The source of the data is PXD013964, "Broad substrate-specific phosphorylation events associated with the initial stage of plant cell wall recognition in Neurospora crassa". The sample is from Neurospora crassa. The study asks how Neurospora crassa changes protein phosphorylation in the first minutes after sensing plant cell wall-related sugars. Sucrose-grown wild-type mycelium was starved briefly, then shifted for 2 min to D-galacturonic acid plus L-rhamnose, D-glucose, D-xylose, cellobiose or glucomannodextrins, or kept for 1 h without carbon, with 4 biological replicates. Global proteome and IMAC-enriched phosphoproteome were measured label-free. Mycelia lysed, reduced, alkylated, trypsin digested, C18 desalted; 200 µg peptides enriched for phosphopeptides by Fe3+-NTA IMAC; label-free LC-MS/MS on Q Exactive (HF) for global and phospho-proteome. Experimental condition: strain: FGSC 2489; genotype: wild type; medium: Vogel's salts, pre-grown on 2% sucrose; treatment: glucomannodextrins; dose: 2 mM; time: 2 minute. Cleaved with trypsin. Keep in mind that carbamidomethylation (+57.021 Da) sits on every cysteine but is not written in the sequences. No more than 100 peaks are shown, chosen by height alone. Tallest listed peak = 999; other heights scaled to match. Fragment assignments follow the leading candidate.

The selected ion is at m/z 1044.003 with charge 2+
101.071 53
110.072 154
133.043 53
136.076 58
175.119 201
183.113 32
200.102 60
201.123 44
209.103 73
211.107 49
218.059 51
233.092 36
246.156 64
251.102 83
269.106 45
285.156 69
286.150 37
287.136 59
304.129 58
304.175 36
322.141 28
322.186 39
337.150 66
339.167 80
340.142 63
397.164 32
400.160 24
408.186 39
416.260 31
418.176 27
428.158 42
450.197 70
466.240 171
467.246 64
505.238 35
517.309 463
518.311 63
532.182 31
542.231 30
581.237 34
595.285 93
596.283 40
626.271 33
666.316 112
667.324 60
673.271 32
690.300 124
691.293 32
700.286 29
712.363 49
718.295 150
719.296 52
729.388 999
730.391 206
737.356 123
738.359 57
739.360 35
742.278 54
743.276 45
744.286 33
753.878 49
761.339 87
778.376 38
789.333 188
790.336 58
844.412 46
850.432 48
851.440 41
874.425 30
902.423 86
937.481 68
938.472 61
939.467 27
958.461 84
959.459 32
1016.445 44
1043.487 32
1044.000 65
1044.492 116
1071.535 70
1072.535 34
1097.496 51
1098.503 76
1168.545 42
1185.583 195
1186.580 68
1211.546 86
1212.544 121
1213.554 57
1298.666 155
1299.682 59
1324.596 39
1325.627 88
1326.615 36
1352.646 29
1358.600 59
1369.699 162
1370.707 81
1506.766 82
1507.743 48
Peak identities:
ion	m/z
imm Q	101.071
imm H	110.072
imm Y	136.076
y1	175.119
internal AQ	200.102
internal HA	209.103
b2-H2O	233.092
b2	251.102
internal MH	269.106
y2-NH3	286.150
internal SAQ	287.136
b3-H2O	304.129
b3	322.141
internal HAI	322.186
internal MHA	340.142
internal QMH	397.164
y3	416.260
internal SAQM	418.176
b4	450.197
y4	517.309
y4 iso1	518.311
b5	581.237
a6	690.300
b6-H2O	700.286
y6-NH3	712.363
b6	718.295
b6 iso1	719.296
y6	729.388
y6 iso1	730.391
y13++	753.878
a7	761.339
b7	789.333
b7 iso1	790.336
y7	844.412
y15-H2O++	874.425
b8	902.423
y8	958.461
y8 iso1	959.459
b9	1016.445
p++	1044.000
y9	1071.535
y9 iso1	1072.535
y10-NH3	1168.545
y10	1185.583
y10 iso1	1186.580
y11	1298.666
b12	1358.600
y12	1369.699
y12 iso1	1370.707
y13	1506.766
Peptide call: YSAQMHAINLNDPDTLQR (near certain)
Modified residues: none | Calculated monoisotopic mass: 2085.9902 Da | Source protein: Eukaryotic translation initiation factor 3 subunit A (eif3a, Q7RWT1) | Protein's organism: Neurospora crassa | Order taken from the database: Y1-S2, P13-D14, L16-Q17